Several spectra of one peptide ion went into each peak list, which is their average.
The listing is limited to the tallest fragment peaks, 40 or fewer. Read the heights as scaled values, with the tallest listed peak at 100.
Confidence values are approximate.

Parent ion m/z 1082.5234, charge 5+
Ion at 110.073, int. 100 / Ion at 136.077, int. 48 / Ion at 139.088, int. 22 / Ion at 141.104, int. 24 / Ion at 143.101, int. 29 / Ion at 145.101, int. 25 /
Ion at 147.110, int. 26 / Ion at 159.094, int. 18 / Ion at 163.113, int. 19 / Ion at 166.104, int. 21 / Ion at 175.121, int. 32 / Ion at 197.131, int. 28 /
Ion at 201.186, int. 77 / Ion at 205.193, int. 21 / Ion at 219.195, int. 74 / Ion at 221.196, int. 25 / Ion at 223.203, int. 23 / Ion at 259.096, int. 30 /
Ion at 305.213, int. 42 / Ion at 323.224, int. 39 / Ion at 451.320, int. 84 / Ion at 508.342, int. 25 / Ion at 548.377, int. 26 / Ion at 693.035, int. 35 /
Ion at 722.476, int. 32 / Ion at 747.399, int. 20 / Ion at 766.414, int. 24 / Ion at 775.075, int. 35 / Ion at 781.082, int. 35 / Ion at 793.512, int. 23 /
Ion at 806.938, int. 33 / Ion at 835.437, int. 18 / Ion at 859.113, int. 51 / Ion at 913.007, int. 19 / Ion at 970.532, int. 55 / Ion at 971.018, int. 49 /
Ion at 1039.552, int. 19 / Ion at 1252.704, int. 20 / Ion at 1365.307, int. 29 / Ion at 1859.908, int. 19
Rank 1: (+304.21)-TLAAQFNRPGHDIVDHYTYAFMGDGC(+57.02)MMEGISHEVC(+57.02)SLAGTLK(+304.21)
Conf.: highly likely
Could also be: none close
Mods: an iTRAQ 8-plex tag on the N-terminus, carbamidomethylation on C26, carbamidomethylation on C36 and an iTRAQ 8-plex tag on K43 | Explained intensity: 48% | Source protein: Transketolase 1 (tktA, P27302) | Protein's organism: Escherichia coli
Assigned peaks:
110.073 immonium H
451.320 y1
970.532 b15^2+
859.113 b20^3+
971.018 b15^2+ 13C
136.077 immonium Y
305.213 cleaved tag
781.082 b18^3+
693.035 b16^3+
806.938 b12^2+
722.476 y4
793.512 y5
747.399 b17^3+
1252.704 y9
913.007 b14^2+
835.437 b19^3+

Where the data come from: Species sampled: Escherichia coli. For these spectra the fragmentation method was HCD.